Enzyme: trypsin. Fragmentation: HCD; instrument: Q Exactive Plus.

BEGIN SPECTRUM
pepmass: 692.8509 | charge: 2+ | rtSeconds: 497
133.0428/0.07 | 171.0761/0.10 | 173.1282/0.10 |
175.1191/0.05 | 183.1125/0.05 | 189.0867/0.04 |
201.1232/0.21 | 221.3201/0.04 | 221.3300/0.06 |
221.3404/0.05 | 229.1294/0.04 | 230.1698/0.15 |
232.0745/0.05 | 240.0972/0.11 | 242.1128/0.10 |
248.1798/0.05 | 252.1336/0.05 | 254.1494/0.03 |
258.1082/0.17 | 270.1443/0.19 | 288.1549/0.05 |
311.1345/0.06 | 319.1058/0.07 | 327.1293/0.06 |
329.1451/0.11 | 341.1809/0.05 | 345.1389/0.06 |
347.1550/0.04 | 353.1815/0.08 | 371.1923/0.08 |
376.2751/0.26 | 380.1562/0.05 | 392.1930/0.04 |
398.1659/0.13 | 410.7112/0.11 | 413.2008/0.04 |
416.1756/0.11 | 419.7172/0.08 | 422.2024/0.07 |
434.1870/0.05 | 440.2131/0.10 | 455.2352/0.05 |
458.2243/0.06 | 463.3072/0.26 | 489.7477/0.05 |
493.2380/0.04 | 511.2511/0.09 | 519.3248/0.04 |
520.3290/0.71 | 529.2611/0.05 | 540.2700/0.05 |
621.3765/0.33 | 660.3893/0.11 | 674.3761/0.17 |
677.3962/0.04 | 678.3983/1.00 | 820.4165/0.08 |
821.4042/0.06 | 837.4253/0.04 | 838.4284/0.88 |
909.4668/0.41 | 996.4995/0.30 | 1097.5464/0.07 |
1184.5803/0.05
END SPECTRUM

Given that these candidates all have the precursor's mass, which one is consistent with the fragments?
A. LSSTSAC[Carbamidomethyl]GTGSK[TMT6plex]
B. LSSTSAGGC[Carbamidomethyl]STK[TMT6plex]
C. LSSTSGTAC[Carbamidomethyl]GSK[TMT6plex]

LSSTSAC[Carbamidomethyl]GTGSK[TMT6plex], choice A. Tally of matched b and y ions: 14 for A, 10 for B and 10 for C.

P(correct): 99%
Peak annotations: immonium C(cam) (133.0428), internal ST-H2O (171.0761), a2 (173.1282), b2-H2O (183.1125), internal ST (189.0867), b2 (201.1232), cleaved tag (230.1698), internal AC[Carbamidomethyl] (232.0745), b3-H2O (270.1443), b3 (288.1549), internal SAC[Carbamidomethyl] (319.1058), internal STSA (347.1550), b4-H2O (371.1923), y1 (376.2751), y6-H2O²⁺ (410.7112), y6²⁺ (419.7172), y7²⁺ (455.2352), b5-H2O (458.2243), y2 (463.3072), y8-H2O²⁺ (489.7477), y3 (520.3290), b6-H2O (529.2611), y9-H2O²⁺ (540.2700), y4 (621.3765), y5-H2O (660.3893), y5 (678.3983), y6-H2O (820.4165), y6-NH3 (821.4042), y6 (838.4284), y7 (909.4668), y8 (996.4995), y9 (1097.5464), y10 (1184.5803)